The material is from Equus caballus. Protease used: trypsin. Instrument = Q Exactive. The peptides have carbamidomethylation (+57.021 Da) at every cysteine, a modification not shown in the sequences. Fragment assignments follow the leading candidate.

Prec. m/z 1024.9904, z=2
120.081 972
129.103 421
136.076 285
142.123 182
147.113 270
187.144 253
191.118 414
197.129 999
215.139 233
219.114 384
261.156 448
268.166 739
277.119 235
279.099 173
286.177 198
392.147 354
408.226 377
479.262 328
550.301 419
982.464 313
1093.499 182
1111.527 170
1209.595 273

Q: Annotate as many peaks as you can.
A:
* 147.113 = y1 +K
* 261.156 = y2 +N
* 408.226 = y3 +F
* 479.262 = y4 +A
* 550.301 = y5 +A
* 982.464 = y9
* 1209.595 = y11 +VQ
* 215.139 = b2 +IT
* 286.177 = b3 +A
* 129.103 = y1-H2O
* 1093.499 = y10-NH3
* 197.129 = b2-H2O
* 268.166 = b3-H2O
* 187.144 = a2
* 191.118 = internal-AF-CO
* 219.114 = internal-AF
* 277.119 = internal-FE
* 279.099 = internal-DY
* 392.147 = internal-FED
* 120.081 = Imm-F
* 136.076 = Imm-Y

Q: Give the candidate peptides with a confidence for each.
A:
1. ITAFEDYVQSMDVAAFNK [0.99]

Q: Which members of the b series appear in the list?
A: b2 and b3.

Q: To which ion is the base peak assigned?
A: The signal at m/z 197.129 is annotated b2-H2O: the first 2 residues (IT), charge 1+ after loss of water.

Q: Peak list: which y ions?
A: y1, y2, y3, y4, y5, y9 and y11.